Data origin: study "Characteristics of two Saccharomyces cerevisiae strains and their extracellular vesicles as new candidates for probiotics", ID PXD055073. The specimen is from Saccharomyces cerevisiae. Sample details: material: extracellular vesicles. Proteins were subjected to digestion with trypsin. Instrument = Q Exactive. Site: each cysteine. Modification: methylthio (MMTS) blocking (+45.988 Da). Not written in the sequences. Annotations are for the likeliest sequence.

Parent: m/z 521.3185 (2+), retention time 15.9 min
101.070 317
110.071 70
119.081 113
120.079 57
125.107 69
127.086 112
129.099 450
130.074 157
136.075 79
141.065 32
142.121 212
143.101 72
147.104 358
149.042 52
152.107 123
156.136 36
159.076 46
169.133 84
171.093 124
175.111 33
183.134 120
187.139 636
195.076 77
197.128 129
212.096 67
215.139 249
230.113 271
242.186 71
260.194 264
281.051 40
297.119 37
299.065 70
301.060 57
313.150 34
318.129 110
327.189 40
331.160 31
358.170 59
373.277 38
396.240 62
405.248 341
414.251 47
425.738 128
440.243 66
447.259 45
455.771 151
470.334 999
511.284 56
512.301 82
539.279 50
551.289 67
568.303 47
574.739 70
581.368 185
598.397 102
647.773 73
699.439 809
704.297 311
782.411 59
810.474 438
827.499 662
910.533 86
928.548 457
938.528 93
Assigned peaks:
y2 +LK: 260.194
y3 +I: 373.277
y4 +P: 470.334
y5 +Q: 598.397
y6 +T: 699.439
y7 +Q: 827.499
y7^2: 414.251
y8 +T: 928.548
b2 +LT: 215.139
y2-H2O: 242.186
y5-NH3: 581.368
y7-NH3: 810.474
y7-H2O^2: 405.248
y8-H2O: 910.533
y8-H2O^2: 455.771
b2-H2O: 197.128
internal-TQ: 230.113
internal-TQT-H2O: 313.150
internal-TQT: 331.160
internal-QTQ: 358.170
imm Q: 101.070
Suggested sequence: LTQTQPILK (confidence 99%)
Modifications: none
Calculated mass: 1040.6230 Da
Precursor mass error: -0.5 ppm
Explained intensity: 55%
Protein match: Protein EGT2 (EGT2, P42835)
Position in protein: 21-29
Residues the ladder does not order: L8-K9